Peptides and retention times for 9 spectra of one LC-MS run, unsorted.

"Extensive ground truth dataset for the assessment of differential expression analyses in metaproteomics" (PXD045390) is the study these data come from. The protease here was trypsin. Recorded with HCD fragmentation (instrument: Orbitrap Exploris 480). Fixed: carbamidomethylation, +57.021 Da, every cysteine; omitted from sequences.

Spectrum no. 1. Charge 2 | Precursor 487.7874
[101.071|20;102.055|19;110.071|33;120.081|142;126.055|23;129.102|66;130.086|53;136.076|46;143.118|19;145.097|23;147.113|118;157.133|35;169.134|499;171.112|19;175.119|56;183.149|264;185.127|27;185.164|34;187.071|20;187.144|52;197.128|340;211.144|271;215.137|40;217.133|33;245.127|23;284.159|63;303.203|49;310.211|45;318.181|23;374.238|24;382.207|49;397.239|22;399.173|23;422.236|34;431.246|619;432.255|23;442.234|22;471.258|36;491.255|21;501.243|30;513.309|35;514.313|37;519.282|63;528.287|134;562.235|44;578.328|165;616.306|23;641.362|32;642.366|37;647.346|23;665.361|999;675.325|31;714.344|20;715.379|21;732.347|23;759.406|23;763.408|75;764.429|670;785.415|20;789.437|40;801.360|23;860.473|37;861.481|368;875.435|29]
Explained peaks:
* 120.08 = Imm-F
* 129.10 = y1-18
* 130.09 = y1-17
* 147.11 = y1
* 169.13 = int PV-28
* 183.15 = a2
* 197.13 = int PV
* 211.14 = b2
* 284.16 = int PVS
* 303.20 = y3
* 310.21 = b3
* 374.24 = y4
* 422.24 = y9-18^2+
* 431.25 = y9^2+
* 578.33 = y6
* 647.35 = y7-18
* 665.36 = y7
* 764.43 = y8
* 861.48 = y9
Potential peptides:
#1 LPVSFGAGVK (99%)
tR = 72.9 min

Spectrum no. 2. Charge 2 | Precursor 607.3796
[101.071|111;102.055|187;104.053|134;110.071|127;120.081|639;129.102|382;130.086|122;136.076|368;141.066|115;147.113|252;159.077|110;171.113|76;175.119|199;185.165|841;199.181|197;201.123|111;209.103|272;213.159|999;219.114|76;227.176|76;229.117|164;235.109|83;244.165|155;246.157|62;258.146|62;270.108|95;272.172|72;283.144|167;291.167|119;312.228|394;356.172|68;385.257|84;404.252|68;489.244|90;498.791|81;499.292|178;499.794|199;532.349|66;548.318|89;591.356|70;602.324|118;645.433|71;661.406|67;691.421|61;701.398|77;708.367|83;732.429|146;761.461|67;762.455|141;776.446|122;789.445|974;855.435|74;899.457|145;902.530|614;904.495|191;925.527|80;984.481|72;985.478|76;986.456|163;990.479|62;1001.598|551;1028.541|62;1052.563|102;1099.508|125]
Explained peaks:
* 129.10 = y1-18
* 130.09 = y1-17
* 141.07 = int GT-18
* 147.11 = y1
* 159.08 = int GT
* 171.11 = int IG
* 185.17 = a2
* 199.18 = int LI-28
* 213.16 = b2
* 227.18 = int LI
* 258.15 = int IGS
* 291.17 = y3
* 312.23 = b3
* 404.25 = y4
* 732.43 = y8
* 789.45 = y9
* 902.53 = y10
* 1001.60 = y11
Potential peptides:
#1 IVVIGGTGLIGSK (99%)
tR = 90.3 min

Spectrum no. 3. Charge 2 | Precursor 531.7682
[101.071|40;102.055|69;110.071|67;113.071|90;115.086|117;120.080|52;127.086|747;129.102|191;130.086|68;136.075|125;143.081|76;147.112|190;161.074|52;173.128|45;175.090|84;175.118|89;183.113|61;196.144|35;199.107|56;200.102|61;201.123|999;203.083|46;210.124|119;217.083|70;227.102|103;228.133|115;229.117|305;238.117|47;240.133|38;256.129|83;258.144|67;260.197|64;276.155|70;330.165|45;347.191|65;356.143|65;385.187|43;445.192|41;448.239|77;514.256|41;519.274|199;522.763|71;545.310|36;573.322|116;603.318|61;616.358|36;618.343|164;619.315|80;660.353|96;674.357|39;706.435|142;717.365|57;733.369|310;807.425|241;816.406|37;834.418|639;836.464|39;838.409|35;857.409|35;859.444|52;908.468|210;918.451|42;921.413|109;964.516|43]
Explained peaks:
* 102.06 = Imm-E
* 129.10 = y1-18
* 130.09 = y1-17
* 147.11 = y1
* 201.12 = a2
* 217.08 = int TD
* 229.12 = b2
* 258.14 = y2-18
* 276.16 = y2
* 330.17 = b3
* 347.19 = y3
* 445.19 = b4
* 448.24 = y4
* 519.27 = y5
* 522.76 = p-18^2+
* 618.34 = y6
* 733.37 = y7
* 816.41 = y8-18
* 834.42 = y8
Potential peptides:
#1 DLTDVATAEK (99%)
tR = 62.6 min

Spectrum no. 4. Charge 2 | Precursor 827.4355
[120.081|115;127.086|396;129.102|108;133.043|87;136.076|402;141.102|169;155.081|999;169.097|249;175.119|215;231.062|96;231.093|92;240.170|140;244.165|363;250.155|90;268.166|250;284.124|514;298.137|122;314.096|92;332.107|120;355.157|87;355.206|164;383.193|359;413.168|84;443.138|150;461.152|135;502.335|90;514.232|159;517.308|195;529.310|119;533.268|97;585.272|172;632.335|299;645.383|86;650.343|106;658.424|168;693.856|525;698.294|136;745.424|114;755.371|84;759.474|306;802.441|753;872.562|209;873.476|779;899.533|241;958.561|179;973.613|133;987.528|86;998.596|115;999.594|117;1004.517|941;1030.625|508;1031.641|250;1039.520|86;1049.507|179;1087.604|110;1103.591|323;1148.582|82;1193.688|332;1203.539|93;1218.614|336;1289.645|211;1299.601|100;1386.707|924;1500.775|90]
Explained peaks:
* 127.09 = a2
* 141.10 = int PA-28
* 155.08 = b2
* 169.10 = int PA
* 175.12 = y1
* 240.17 = a3
* 250.16 = b3-18
* 268.17 = b3
* 284.12 = int PAD
* 383.19 = int PADV
* 514.23 = int PADVM
* 517.31 = y5
* 533.27 = b6-18
* 585.27 = int PADVMA
* 632.34 = y6
* 693.86 = y14^2+
* 745.42 = y7
* 802.44 = y8
* 873.48 = y9
* 1004.52 = y10
* 1103.59 = y11
* 1218.61 = y12
* 1289.65 = y13
* 1386.71 = y14
Potential peptides:
#1 GPLPADVMAGIDSALAR (99%)
tR = 119.9 min

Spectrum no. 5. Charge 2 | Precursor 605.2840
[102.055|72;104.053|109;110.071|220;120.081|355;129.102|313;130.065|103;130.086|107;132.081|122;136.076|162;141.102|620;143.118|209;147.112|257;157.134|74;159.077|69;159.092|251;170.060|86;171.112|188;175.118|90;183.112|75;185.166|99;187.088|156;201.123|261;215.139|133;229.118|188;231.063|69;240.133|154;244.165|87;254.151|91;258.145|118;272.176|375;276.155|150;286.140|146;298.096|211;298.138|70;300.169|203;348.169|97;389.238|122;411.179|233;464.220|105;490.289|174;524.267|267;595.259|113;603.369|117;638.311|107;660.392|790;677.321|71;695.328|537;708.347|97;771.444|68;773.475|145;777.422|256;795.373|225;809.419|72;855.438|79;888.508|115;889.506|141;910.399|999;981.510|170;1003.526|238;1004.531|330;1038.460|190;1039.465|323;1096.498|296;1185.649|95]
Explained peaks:
* 104.05 = Imm-M
* 129.10 = y1-18
* 130.09 = y1-17
* 147.11 = y1
* 159.09 = Imm-W
* 201.12 = y2-17
* 272.18 = a2
* 298.14 = y5^2+
* 300.17 = b2
* 464.22 = y4
* 595.26 = y5
* 708.35 = y6
* 795.37 = y7
* 910.40 = y8
* 1096.50 = y9
Potential peptides:
#1 LWDSLMDMAK (99%)
Looks chimeric with: HCLLNGLDDIGLTLEK, 3+, precursor 604.32. Ions: y2 276.16, b2 298.10, y3 389.24, b3 411.18, y4 490.29, b4 524.27, y5 603.37, b5 638.31, y6 660.39, b6 695.33, y7 773.48, y8 888.51, y9 1003.53
tR = 109.7 min

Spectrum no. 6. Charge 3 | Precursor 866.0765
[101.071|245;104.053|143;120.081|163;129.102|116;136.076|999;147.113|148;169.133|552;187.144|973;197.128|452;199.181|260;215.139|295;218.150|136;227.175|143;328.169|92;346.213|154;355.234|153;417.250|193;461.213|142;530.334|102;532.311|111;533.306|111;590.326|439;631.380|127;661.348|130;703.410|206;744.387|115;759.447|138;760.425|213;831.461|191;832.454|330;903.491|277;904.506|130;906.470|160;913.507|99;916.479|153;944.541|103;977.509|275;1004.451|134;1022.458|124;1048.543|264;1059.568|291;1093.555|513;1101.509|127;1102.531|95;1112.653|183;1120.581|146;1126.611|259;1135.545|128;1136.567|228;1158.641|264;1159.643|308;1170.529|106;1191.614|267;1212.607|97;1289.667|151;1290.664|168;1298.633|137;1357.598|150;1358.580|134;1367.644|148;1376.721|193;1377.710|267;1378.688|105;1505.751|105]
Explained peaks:
* 101.07 = Imm-Q
* 104.05 = Imm-M
* 120.08 = Imm-F
* 129.10 = y1-18
* 136.08 = Imm-Y
* 147.11 = y1
* 218.15 = y2
* 346.21 = y4
* 417.25 = y5
* 461.21 = b5
* 530.33 = y6
* 631.38 = y7
* 759.45 = y8
* 906.47 = y9
* 913.51 = y10-64
* 977.51 = y10
* 1004.45 = b10-18
* 1022.46 = b10
* 1048.54 = y11
* 1135.55 = b11
* 1298.63 = y13
* 1367.64 = b13-18
Potential peptides:
#1 AAGFNPEAYTLYSYAAM[Oxidation]QTIAGAAK (90%)
Looks chimeric with: LIQSMVDLAVESALNK, 2+, precursor 865.97. Ions: b2 227.18, b3 355.23, y5 532.31, y6 661.35, y7 760.43, y8 831.46, y9 944.54, y10 1059.57, y11 1158.64
tR = 119.6 min

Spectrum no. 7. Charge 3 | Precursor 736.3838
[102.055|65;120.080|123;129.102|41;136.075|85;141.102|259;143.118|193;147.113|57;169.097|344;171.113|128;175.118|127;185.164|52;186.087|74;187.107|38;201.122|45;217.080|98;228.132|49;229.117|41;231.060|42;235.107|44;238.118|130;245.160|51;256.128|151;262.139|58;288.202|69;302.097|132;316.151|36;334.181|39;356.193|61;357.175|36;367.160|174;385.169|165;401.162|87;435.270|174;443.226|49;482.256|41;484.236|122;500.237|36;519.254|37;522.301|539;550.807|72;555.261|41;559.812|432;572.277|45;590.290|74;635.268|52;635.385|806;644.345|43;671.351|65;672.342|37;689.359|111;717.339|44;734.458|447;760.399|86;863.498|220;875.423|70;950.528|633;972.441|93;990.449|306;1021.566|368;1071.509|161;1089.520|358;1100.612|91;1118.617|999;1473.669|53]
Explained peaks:
* 102.06 = Imm-E
* 120.08 = Imm-F
* 141.10 = int PA-28
* 143.12 = a2
* 169.10 = int PA
* 171.11 = b2
* 175.12 = y1
* 186.09 = int GQ
* 201.12 = int IS
* 217.08 = int SE
* 228.13 = b3
* 229.12 = int EV
* 231.06 = int DD
* 235.11 = int SF
* 238.12 = int PAS-18
* 256.13 = int PAS
* 288.20 = y2
* 302.10 = int ADD
* 316.15 = int SEV
* 356.19 = b4
* 385.17 = int PASE
* 401.16 = int VADD
* 435.27 = y3
* 443.23 = b5
* 484.24 = int PASEV
* 522.30 = y4
* 550.81 = y10-18^2+
* 559.81 = y10^2+
* 572.28 = b6-18
* 590.29 = b6
* 635.39 = y5
* 671.35 = b7-18
* 689.36 = b7
* 734.46 = y6
* 760.40 = b8
* 863.50 = y7
* 875.42 = b9
* 950.53 = y8
* 972.44 = b10-18
* 990.45 = b10
* 1021.57 = y9
* 1071.51 = b11-18
* 1089.52 = b11
* 1100.61 = y10-18
* 1118.62 = y10
* 1473.67 = b15
Potential peptides:
#1 GIGQSFVADDVPASEVISFLR (99%)
tR = 124.0 min

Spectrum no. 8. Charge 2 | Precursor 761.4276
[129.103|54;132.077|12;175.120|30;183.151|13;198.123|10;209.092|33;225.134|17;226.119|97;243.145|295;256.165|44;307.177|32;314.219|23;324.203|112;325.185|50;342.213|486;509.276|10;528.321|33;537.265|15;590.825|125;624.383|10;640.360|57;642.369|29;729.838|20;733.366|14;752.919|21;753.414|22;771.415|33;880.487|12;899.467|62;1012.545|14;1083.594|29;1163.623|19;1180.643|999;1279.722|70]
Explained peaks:
* 175.12 = y1
* 225.13 = b2-18
* 226.12 = b2-17
* 243.15 = b2
* 314.22 = a3
* 324.20 = b3-18
* 325.19 = b3-17
* 342.21 = b3
* 528.32 = y4
* 590.83 = y10^2+
* 640.36 = y11^2+
* 642.37 = y5
* 752.92 = p-17^2+
* 771.42 = y6
* 880.49 = b8
* 899.47 = y7
* 1012.55 = y8
* 1083.59 = y9
* 1163.62 = y10-17
* 1180.64 = y10
* 1279.72 = y11
Potential peptides:
#1 NKVPALQENPQKR (99%)
tR = 36.6 min

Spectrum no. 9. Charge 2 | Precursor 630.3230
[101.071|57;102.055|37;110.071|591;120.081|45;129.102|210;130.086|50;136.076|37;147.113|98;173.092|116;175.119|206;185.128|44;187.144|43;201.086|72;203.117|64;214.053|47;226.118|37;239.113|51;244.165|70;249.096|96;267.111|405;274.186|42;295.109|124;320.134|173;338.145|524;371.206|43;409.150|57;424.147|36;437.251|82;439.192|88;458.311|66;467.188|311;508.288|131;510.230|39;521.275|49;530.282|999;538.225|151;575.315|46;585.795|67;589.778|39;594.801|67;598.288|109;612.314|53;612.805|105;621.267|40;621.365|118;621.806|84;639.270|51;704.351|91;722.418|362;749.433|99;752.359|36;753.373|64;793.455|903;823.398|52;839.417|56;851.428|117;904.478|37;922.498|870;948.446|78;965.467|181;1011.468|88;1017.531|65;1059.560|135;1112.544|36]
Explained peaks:
* 102.06 = Imm-E
* 110.07 = Imm-H
* 136.08 = Imm-Y
* 173.09 = a2
* 175.12 = y1
* 185.13 = int LA
* 201.09 = b2
* 239.11 = int EH-28
* 249.10 = int EH-18
* 267.11 = int EH
* 274.19 = y2
* 338.15 = b3
* 437.25 = y3
* 439.19 = a4
* 467.19 = b4
* 508.29 = y4
* 510.23 = a5
* 521.28 = y9-18^2+
* 530.28 = y9^2+
* 538.23 = b5
* 585.80 = y10-18^2+
* 594.80 = y10^2+
* 621.27 = b6-18
* 621.37 = y5
* 621.81 = p-17^2+
* 639.27 = b6
* 722.42 = y6
* 752.36 = b7
* 793.46 = y7
* 823.40 = b8
* 904.48 = y8-18
* 922.50 = y8
* 1059.56 = y9
Potential peptides:
#1 AEHEATLAYVR (99%)
Looks chimeric with: M[Oxidation]FNFEDANKK, 2+, precursor 630.29. Ions: y1 147.11, b2 295.11, b3 409.15, y5 575.32, y7 851.43, y8 965.47
tR = 46.8 min